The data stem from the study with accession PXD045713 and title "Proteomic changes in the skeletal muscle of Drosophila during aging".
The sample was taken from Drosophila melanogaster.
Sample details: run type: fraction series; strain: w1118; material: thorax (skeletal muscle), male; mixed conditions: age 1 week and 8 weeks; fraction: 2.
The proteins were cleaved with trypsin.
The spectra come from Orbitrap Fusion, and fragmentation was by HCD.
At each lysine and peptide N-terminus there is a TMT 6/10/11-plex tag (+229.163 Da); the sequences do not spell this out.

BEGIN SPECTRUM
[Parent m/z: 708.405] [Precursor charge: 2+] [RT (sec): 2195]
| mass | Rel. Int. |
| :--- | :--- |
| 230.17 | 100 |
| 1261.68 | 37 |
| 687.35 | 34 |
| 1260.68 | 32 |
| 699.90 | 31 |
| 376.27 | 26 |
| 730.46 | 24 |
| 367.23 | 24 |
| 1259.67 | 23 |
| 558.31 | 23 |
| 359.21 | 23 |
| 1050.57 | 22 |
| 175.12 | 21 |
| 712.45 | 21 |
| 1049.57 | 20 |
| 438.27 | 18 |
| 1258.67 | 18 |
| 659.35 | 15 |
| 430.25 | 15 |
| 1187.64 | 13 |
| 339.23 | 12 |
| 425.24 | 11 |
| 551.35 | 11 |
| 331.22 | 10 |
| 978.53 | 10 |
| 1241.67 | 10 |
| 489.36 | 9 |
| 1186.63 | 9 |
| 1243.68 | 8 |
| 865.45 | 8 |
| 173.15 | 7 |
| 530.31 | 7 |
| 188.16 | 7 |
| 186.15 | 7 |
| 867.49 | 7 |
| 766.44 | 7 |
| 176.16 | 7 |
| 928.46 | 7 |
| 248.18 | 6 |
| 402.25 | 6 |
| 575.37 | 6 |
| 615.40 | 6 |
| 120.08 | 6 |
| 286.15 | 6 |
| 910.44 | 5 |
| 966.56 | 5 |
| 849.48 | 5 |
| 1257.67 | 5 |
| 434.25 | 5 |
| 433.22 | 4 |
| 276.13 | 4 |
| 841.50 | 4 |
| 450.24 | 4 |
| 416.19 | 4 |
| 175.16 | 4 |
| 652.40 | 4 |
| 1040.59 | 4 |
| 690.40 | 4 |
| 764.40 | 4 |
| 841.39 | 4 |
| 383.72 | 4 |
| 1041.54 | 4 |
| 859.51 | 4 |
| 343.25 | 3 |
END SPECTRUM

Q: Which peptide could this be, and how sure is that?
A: HALTNTVFQR
Probability correct: 90%

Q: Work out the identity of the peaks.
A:
| m/z | ion |
|---|---|
| 120.08 | immonium F |
| 175.12 | y1 |
| 230.17 | cleaved tag |
| 286.15 | y2-NH3 |
| 339.23 | a1 |
| 367.23 | b1 |
| 383.72 | b5^2 |
| 425.24 | b6-H2O^2 |
| 433.22 | y3-NH3 |
| 434.25 | b6^2 |
| 438.27 | b2 |
| 450.24 | y3 |
| 551.35 | b3 |
| 652.40 | b4 |
| 764.40 | y6 |
| 766.44 | b5 |
| 849.48 | b6-H2O |
| 865.45 | y7 |
| 867.49 | b6 |
| 966.56 | b7 |
| 978.53 | y8 |
| 1049.57 | y9 |
| 1050.57 | y9+i |
| 1241.67 | b9 |

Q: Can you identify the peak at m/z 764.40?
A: m/z 764.40 is identified as y6, representing the last 6 residues (NTVFQR), charge 1+.